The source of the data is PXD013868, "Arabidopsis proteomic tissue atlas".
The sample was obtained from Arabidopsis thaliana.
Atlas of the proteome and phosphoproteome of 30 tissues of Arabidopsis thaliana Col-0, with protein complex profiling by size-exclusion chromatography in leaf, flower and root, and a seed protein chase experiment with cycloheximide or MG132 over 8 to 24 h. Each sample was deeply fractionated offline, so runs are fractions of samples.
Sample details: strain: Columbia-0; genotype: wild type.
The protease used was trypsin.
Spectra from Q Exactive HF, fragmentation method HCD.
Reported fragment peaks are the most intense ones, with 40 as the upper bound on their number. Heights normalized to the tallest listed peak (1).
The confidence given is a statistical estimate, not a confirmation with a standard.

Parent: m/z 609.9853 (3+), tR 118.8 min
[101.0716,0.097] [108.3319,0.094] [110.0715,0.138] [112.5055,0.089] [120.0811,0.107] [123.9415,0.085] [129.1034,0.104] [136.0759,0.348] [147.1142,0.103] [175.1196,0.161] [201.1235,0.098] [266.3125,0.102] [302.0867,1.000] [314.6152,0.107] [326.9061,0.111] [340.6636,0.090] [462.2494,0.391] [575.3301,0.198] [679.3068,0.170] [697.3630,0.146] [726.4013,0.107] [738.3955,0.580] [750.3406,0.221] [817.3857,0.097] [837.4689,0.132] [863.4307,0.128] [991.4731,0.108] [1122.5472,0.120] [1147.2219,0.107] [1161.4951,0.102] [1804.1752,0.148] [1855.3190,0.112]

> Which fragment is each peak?
101.0716 -> Imm-Q, 110.0715 -> Imm-H, 136.0759 -> Imm-Y, 175.1196 -> y(1), 462.2494 -> y(4), 575.3301 -> y(5), 679.3068 -> b(6), 738.3955 -> y(6), 750.3406 -> b(7), 837.4689 -> y(7), 863.4307 -> b(8), 991.4731 -> b(9)

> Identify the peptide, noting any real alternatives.
HESPLDAIQVYLGMVR [high]